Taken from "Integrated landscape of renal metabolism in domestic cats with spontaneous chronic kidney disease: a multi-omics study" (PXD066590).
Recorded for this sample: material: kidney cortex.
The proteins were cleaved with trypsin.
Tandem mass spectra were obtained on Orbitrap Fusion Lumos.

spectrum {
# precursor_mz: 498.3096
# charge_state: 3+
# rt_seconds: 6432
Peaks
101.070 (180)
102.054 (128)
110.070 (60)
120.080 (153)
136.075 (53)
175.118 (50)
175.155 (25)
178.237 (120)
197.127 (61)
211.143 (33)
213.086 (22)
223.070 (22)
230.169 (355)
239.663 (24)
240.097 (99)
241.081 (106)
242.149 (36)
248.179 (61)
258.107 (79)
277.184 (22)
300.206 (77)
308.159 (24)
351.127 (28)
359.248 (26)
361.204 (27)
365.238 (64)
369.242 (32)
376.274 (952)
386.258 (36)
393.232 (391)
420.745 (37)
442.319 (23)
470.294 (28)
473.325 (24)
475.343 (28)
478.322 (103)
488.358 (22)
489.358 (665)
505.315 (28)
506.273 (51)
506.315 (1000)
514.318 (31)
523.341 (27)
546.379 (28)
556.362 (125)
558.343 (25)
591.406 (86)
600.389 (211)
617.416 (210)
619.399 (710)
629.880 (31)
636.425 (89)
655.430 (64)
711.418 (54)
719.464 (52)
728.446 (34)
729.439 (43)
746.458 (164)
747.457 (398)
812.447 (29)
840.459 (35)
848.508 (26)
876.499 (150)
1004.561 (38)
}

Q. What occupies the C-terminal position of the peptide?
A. The residue is lysine (K).

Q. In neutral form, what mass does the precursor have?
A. 1491.907 Da, which is the difference m/z − 1.00728 multiplied by 3.

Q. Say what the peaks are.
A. y(1) +K[+229.1629] = 376.274, y(2) +L = 489.358, y(3) +Q = 617.416, y(4) +E = 746.458, b(1) +[+229.1629]-Y = 393.232, b(2) +L = 506.315, b(3) +L = 619.399, b(4) +Q = 747.457, b(5) +E = 876.499, b(6) +Q = 1004.561, y(1)-NH3 = 359.248, y(3)-NH3 = 600.389, y(4)-H2O = 728.446, b(4)-H2O = 729.439, a(1) = 365.238, a(2) = 478.322, a(3) = 591.406, a(4) = 719.464, a(5) = 848.508, int. QE-H2O = 240.097, int. LQ = 242.149, int. QE = 258.107, Imm-Q = 101.070, Imm-E = 102.054, Imm-Y = 136.075, tag ion = 230.169

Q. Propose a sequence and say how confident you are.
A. [+229.1629]-YLLQEQLK[+229.1629]
Est. probability: 99%
Other possibilities: none found

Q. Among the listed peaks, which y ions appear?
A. y1, y2, y3 and y4.

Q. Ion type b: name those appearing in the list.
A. b1, b2, b3, b4, b5 and b6.